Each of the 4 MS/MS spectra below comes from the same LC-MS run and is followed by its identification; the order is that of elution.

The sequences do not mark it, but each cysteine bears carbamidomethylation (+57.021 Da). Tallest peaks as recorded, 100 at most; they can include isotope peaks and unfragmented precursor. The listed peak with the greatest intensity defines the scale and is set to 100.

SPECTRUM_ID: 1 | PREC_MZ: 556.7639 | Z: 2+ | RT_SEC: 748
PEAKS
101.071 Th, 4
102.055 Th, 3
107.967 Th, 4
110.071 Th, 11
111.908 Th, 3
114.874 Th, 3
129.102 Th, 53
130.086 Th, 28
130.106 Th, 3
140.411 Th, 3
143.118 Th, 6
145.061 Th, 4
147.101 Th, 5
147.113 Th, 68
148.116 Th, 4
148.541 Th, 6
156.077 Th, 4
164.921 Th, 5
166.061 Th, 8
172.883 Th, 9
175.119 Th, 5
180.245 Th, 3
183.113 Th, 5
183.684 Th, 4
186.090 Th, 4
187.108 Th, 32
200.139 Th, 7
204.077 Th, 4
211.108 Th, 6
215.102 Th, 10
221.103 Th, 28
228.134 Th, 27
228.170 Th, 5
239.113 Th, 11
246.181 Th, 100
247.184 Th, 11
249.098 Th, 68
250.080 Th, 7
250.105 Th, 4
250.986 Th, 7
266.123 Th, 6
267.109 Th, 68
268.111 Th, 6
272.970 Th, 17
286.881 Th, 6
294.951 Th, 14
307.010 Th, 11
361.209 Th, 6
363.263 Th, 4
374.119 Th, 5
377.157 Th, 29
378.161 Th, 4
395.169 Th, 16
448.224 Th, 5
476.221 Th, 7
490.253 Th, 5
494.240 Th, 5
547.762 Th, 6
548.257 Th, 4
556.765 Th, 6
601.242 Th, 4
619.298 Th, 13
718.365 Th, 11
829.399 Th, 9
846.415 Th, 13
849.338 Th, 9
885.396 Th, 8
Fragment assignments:
- y2, 246.181
- y1, 147.113
- b2-H2O, 249.098
- b2, 267.109
- y1-H2O, 129.102
- DV-CO internal, 187.108
- b3-H2O, 377.157
- y1-NH3, 130.086
- QV internal, 228.134
- b3, 395.169
- y7, 846.415
- y5, 619.298
- y6, 718.365
- imm H, 110.071
- y2 isotope, 247.184
- a2, 239.113
- DV internal, 215.102
- y7-NH3, 829.399
- b7-H2O, 849.338
- b4-H2O, 476.221
- QV-CO internal, 200.139
- b2 isotope, 268.111
- precursor++, 556.765
- precursor-H2O++, 547.762
- y3, 361.209
- HQ internal, 266.123
- EED internal, 374.119
- b4, 494.240
- y4, 490.253
- y2-H2O, 228.170
- b3-H2O isotope, 378.161
- imm Q, 101.071
- y1 isotope, 148.116
- a1, 102.055
- y1-H2O isotope, 130.106
Assignment: EHQVEEDVK - confident
PTMs: none | Elemental formula: C46H73N13O19 | Cleavages seen: 7 of 8 | Source protein: Mediator of DNA damage checkpoint protein 1 (A0A1X9RKF2) | Residues the ladder does not order: E1-H2

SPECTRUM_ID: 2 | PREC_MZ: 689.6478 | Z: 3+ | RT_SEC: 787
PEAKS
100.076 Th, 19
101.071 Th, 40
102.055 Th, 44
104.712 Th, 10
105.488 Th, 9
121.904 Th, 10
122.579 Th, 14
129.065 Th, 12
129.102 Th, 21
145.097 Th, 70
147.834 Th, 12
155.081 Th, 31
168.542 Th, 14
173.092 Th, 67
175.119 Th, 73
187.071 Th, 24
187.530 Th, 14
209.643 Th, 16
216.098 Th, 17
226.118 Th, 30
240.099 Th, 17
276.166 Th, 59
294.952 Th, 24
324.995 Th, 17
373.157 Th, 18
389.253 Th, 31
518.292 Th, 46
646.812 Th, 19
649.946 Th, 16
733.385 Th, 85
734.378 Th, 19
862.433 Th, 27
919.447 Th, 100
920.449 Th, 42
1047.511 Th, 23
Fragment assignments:
- y8, 919.447
- y6, 733.385
- y1, 175.119
- a2, 145.097
- b2, 173.092
- y2, 276.166
- y4, 518.292
- imm E, 102.055
- y8 isotope, 920.449
- imm Q, 101.071
- b2-H2O, 155.081
- y3, 389.253
- b3-H2O, 226.118
- y7, 862.433
- GE internal, 187.071
- y9, 1047.511
- b4-H2O, 373.157
- SQ internal, 216.098
Assignment: ATAM[+15.9949]KQDEEQGESQEITR - confident
PTMs: oxidation on M4 | Elemental formula: C81H135N25O36S | Cleavages seen: 9 of 17 | Source protein: Replication timing regulatory factor 1 S homeolog (rif1.S, I6N3H5) | Residues the ladder does not order: A1-T2, A3-E9, S13-Q14

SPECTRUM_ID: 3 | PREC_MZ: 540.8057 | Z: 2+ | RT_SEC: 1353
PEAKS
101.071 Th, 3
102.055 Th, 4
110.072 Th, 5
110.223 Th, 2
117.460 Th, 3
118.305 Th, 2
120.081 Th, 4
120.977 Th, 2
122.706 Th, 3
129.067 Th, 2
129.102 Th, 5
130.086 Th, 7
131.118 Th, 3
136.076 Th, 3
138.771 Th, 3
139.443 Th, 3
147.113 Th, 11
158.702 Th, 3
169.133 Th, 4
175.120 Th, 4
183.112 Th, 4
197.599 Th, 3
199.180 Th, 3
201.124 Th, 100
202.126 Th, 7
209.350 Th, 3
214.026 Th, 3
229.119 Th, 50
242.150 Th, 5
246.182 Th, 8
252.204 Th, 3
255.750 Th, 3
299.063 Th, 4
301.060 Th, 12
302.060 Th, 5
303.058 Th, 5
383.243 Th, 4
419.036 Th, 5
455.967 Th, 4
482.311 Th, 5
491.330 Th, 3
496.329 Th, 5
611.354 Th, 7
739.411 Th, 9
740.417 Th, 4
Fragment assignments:
- a2, 201.124
- b2, 229.119
- y1, 147.113
- y6, 739.411
- y2, 246.182
- a2 isotope, 202.126
- y1-NH3, 130.086
- y5, 611.354
- LQ internal, 242.150
- y1-H2O, 129.102
- y4, 496.329
- imm H, 110.072
- y3, 383.243
- y6 isotope, 740.417
- imm Q, 101.071
Assignment: DLLQDLHVK - confident
PTMs: none | Elemental formula: C48H81N13O15 | Cleavages seen: 7 of 8 | Residues the ladder does not order: D1-L2

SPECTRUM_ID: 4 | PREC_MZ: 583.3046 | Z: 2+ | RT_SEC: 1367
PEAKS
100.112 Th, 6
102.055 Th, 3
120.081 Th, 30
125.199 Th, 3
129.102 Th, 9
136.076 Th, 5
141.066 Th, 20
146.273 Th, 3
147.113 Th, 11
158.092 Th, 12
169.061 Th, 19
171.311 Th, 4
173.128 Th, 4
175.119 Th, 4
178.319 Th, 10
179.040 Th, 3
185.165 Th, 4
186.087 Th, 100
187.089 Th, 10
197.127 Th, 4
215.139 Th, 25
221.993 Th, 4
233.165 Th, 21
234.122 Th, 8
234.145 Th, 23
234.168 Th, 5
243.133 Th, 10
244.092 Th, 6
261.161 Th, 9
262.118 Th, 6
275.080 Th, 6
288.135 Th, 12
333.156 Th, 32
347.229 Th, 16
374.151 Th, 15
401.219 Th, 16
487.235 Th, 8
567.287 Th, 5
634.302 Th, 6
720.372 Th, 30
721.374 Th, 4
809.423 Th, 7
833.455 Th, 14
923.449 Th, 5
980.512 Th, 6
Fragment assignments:
- b2, 186.087
- b3, 333.156
- imm F, 120.081
- y6, 720.372
- y2, 234.145
- FI-CO internal, 233.165
- b2-NH3, 169.061
- y3, 347.229
- CNV internal, 374.151
- y7, 833.455
- a2, 158.092
- y1, 147.113
- b2 isotope, 187.089
- y1-H2O, 129.102
- FI internal, 261.161
- ICNV internal, 487.235
- NF-CO internal, 234.122
- CN internal, 275.080
- NF internal, 262.118
- FI-CO internal isotope, 234.168
- y6 isotope, 721.374
Assignment: ANFICNVLSK - confident
PTMs: only the fixed ones | Elemental formula: C51H84N14O15S | Cleavages seen: 6 of 9 | Residues the ladder does not order: A1-N2, C5-V7

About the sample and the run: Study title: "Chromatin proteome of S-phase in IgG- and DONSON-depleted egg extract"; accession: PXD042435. The biological material was derived from Xenopus laevis. Recorded for this sample: material: egg extract replicating chromatin; fraction: band 03. Peptides were generated by digestion with trypsin. MS/MS acquired on Orbitrap Fusion Lumos.